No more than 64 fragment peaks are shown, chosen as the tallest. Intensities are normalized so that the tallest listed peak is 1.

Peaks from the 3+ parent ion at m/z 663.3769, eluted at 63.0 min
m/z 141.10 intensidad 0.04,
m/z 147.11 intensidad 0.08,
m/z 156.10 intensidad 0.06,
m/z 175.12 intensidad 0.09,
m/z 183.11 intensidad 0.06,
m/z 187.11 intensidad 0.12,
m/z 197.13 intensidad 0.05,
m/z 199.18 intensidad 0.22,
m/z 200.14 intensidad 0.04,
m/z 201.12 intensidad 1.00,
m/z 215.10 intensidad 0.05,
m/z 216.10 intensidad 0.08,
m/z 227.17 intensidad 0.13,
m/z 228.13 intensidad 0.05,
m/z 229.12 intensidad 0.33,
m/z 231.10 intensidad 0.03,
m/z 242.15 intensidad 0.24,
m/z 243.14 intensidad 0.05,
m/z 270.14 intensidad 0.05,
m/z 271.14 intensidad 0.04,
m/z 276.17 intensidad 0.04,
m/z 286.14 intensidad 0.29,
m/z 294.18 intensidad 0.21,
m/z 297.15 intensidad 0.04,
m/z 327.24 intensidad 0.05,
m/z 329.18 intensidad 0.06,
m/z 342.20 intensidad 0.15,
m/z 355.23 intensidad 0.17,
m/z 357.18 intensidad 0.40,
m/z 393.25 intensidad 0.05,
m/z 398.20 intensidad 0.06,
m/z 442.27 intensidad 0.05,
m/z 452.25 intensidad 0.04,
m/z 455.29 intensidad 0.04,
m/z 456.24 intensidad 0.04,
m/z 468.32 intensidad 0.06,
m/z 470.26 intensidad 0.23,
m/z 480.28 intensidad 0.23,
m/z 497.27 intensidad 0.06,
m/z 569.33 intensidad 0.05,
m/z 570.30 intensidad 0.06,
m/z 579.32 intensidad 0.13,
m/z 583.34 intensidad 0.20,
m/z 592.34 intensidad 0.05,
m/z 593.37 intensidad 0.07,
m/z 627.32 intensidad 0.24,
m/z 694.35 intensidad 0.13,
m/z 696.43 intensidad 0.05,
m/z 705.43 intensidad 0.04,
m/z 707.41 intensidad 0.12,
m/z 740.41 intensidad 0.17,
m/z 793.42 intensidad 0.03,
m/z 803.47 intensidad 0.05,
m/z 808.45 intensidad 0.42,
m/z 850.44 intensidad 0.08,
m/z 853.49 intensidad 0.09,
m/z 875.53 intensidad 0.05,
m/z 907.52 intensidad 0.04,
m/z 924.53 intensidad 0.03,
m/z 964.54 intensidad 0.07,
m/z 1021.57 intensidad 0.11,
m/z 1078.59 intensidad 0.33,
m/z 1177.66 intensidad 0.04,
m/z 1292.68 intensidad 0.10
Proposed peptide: DIGAILIDVGGGVTNISVFK, probability 99%
PTMs: none | Explained intensity: 73% | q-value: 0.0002 | Protein: Cell division protein FtsA (ftsA, A3DCK3) | Location: 200-219 | Measured neutral mass: 1987.109 Da
Fragment annotation:
a2 201.12
y7 808.45
b4 357.18
y11 1078.59
b2 229.12
b3 286.14
IGA internal 242.15
b5 470.26
y4 480.28
IL-28 internal 199.18
y2 294.18
b6 583.34
IGAI internal 355.23
IL internal 227.17
y6 707.41
SV internal 187.11
y10 1021.57
y13 1292.68
TN internal 216.10
y1 147.11
y5 593.37
y9 964.54
a4 329.18
y3 393.25
NI internal 228.13
y3^2+ 197.13
a5 442.27
b7 696.43
DV internal 215.10
VGGG internal 271.14
y12 1177.66
y8 907.52
y2-18 276.17
b5-18 452.25
NI-28 internal 200.14
Likely interfering peptide: DIILHIIGM[Oxidation]IGVDGALYR [z=3] - y1 175.12, b3 342.20, b4 455.29, y5 579.32, b5 592.34, y6 694.35, b6 705.43, y7 793.42, y8 850.44, b8 875.53

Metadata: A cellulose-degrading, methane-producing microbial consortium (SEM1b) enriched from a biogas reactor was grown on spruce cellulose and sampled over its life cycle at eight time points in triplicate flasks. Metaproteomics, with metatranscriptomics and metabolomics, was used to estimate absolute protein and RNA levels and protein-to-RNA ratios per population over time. Sample details: organism: SEM1b microbial consortium (Ruminiclostridium thermocellum, Coprothermobacter proteolyticus, Methanothermobacter thermautotrophicus and others); material: cells from culture; medium: spruce cellulose medium; time: 18 h. The proteins underwent trypsin digestion. Measured on Q Exactive (HCD).